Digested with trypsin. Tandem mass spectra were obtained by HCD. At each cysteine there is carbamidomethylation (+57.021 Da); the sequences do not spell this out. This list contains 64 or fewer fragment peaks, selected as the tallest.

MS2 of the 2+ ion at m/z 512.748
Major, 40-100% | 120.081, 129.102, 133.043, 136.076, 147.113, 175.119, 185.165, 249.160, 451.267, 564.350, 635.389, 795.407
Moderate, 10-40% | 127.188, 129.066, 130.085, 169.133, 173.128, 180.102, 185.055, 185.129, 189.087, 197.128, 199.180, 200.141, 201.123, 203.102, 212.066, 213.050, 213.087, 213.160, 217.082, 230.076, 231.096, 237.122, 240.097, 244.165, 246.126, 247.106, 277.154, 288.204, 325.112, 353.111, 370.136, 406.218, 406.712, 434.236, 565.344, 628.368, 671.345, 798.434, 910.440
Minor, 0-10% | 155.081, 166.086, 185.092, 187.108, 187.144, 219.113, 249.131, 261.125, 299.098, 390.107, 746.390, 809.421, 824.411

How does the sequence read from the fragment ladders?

Neutral precursor mass: 1023.481 Da, from m/z 512.748 at charge 2+.

y ions in order from the C-terminus, measured from water plus a proton (19.018):
y1 175.119: +156.101 = R
y2 288.204: +113.085 = L/I
y3 451.267: +163.063 = Y
y4 564.350: +113.083 = L/I
y5 635.389: +71.039 = A
y6 795.407: +160.018 = C(+57.02)
Whole peptide (MH+) minus the last y ion: 229.08 = perhaps D + N (order unknown)

We read the b series from the N-terminus, starting from a proton (1.007):
b2 230.076: +229.069 = perhaps D + N (order unknown)
b3 390.107: +160.031 = C(+57.02)

Together the steps give {229.069}CALYLR, with each open stretch written as its mass. Any L could be I.

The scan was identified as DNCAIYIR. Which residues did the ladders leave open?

229.069 Da is DN, whose residues add up to 229.070.
Total: 1023.481 Da calculated, 1023.481 Da from the precursor.

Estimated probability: 99%
Peak assignments:
ion	m/z
imm C(cam)	133.043
imm Y	136.076
y1	175.119
b2-H2O	212.066
b2-NH3	213.050
b2	230.076
y2	288.204
b3	390.107
y3-NH3	434.236
y3	451.267
y4	564.350
y5	635.389
y6	795.407